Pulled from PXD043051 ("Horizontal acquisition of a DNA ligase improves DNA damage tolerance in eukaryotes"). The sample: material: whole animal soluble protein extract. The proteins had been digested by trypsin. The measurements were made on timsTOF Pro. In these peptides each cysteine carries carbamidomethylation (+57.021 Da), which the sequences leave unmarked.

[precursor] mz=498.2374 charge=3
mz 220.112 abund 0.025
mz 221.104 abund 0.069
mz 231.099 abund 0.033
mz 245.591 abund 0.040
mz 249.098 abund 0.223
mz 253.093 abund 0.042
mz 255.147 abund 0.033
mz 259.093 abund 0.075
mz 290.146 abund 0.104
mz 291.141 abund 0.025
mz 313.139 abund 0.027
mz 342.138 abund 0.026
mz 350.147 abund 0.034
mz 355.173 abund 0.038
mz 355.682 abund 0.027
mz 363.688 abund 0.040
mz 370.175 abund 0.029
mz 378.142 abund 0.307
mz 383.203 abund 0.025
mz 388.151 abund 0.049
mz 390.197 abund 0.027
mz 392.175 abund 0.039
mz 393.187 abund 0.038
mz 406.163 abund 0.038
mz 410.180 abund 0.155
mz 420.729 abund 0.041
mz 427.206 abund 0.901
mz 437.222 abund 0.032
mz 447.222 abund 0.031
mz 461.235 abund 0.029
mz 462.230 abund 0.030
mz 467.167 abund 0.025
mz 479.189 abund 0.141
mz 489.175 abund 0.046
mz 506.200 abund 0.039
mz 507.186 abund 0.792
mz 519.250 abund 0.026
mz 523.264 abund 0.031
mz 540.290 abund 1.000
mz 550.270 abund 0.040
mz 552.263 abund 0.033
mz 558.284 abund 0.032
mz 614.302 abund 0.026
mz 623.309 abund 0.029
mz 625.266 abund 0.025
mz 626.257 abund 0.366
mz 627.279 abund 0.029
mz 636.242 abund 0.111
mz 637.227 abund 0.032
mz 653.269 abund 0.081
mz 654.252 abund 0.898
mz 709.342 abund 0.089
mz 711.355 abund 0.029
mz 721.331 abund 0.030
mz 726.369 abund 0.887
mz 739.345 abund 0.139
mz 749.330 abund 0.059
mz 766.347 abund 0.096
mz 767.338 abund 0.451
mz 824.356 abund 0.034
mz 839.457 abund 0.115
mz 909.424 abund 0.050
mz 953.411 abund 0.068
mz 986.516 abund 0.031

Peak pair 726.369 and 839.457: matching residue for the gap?
Delta = 113.088; match: leucine or isoleucine (L/I) (residue mass 113.084).

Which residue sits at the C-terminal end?
R (arginine).

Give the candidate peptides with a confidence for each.
[Gln->pyro-Glu]-QHEEFIWLHDR, probability 0.99

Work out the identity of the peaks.
ion	m/z
a2	221.104
EE-CO internal	231.099
b2	249.098
HD internal	253.093
EE internal	259.093
y2	290.146
a3	350.147
y5-NH3^2+	355.173
y5^2+	363.688
b3	378.142
EEF-H2O internal	388.151
EEF internal	406.163
y3-NH3	410.180
y3	427.206
a4	479.189
b4-H2O	489.175
b4	507.186
y4-NH3	523.264
y4	540.290
y8^2+	558.284
y9-NH3^2+	614.302
a5	626.257
b5-H2O	636.242
b5-NH3	637.227
b5	654.252
y5-NH3	709.342
y5	726.369
a6	739.345
b6-H2O	749.330
b6	767.338
y6	839.457
b7	953.411
y7	986.516